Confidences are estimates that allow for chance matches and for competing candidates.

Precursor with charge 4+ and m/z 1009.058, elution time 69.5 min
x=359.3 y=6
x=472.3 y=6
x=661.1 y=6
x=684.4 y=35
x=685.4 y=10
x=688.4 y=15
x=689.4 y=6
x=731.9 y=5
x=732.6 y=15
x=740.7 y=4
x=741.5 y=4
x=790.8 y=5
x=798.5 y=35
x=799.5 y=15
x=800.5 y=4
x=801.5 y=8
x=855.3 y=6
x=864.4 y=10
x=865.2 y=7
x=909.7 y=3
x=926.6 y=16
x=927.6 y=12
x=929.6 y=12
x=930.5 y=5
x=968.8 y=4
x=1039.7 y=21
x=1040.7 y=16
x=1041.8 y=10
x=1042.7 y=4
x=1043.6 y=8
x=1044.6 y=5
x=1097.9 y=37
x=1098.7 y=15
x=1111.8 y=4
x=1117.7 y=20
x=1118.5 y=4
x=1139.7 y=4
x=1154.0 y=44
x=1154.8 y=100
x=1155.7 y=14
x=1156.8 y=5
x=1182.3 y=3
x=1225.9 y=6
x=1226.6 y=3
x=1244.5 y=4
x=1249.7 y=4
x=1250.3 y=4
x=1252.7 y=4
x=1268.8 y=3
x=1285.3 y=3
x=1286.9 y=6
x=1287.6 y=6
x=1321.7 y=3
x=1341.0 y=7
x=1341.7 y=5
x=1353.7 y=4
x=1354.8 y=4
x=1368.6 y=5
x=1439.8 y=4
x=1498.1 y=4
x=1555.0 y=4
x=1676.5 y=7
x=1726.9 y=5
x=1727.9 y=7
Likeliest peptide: [iTRAQ8plex]-K[iTRAQ8plex]GQVLSVC[Carbamidomethyl]VEEENIIPYITNVLQNPDLALR (99%)
Chemical formula: C165[13C]14H298N46[15N]2O54S
Calculated mass: 4032.2179 Da
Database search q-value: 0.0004
Protein match: Clathrin heavy chain 1 (Cltc, P11442)
Stretches of unproven order: K1-V7, C8-V9, E10-I14, P16-I18, N20-V21, P25-D26, A28-R30
Identified fragments: 359.3 y3+, 472.3 y4+, 684.4 y6+, 798.5 y7+, 926.6 y8+, 1039.7 y9+, 1252.7 y11+, 1353.7 y12+, 1726.9 y15+, 864.4 y15++, 661.1 b7++, 790.8 b9++, 1097.9 b14++, 1154.0 b15++, 1341.0 b18++, 1117.7 b5-NH3+, 685.4 y6+ isotope, 799.5 y7+ isotope, 927.6 y8+ isotope, 1040.7 y9+ isotope, 1118.5 b5-NH3+ isotope

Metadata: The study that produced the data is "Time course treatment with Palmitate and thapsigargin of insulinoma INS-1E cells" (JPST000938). Species of origin: Rattus rattus. Recorded for this sample: material: INS-1E insulinoma cells; strain: INS-1E. Protease: trypsin. How were the spectra acquired? On LTQ Orbitrap Velos, using CID. The fragment scans are low resolution (about ±0.5 m/z).